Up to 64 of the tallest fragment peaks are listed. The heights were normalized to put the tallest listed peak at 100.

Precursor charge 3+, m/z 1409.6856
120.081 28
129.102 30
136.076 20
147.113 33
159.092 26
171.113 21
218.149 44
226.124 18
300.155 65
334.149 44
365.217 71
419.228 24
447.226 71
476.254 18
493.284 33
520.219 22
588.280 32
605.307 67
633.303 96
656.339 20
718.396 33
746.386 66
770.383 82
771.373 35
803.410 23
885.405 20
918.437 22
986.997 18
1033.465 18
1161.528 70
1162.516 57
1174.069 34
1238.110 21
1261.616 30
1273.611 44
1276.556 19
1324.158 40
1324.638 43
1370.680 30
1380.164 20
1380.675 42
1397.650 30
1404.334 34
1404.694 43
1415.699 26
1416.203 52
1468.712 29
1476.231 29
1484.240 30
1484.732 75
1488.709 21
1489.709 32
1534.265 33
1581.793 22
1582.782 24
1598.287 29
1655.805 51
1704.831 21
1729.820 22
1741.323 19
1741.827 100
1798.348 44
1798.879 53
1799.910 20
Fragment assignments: y1+ at 147.113, y2+ at 218.149, y3+ at 365.217, y4+ at 493.284, y5+ at 656.339, y6+ at 770.383, y7+ at 885.405, y9+ at 1161.528, y10+ at 1276.556, y12+ at 1488.709, y24++ at 1380.164, y25++ at 1415.699, y26++ at 1484.240, y31++ at 1741.323, b2+ at 171.113, b3+ at 300.155, b4+ at 447.226, b5+ at 633.303, b6+ at 746.386, b7+ at 803.410, b8+ at 918.437, b9+ at 1033.465, b12+ at 1397.650, b13+ at 1468.712, b14+ at 1581.793, b27++ at 1476.231, y1-H2O+ at 129.102, y4-NH3+ at 476.254, b29-H2O++ at 1598.287, a4+ at 419.228, a5+ at 605.307, a6+ at 718.396, internal GEFW at 520.219, imm F at 120.081, imm Y at 136.076, imm W at 159.092, y24++ iso1 at 1380.675, y25++ iso1 at 1416.203, y26++ iso1 at 1484.732, y12+ iso1 at 1489.709
Top hit: LGEFWLGN(+0.98)DNIHALTAQGTSELRVDLVDFEDNYQFAK (50%) or LGEFWLGNDN(+0.98)IHALTAQGTSELRVDLVDFEDNYQFAK (40%)
The peaks do not settle the modification site.
Organism: Homo sapiens

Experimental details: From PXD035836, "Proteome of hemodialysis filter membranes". The origin of the sample is Homo sapiens. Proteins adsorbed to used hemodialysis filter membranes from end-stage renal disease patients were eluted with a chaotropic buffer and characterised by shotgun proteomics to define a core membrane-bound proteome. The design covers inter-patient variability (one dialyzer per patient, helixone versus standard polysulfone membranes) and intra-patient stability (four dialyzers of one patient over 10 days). Peptides were generated by digestion with trypsin. Frag. method: HCD.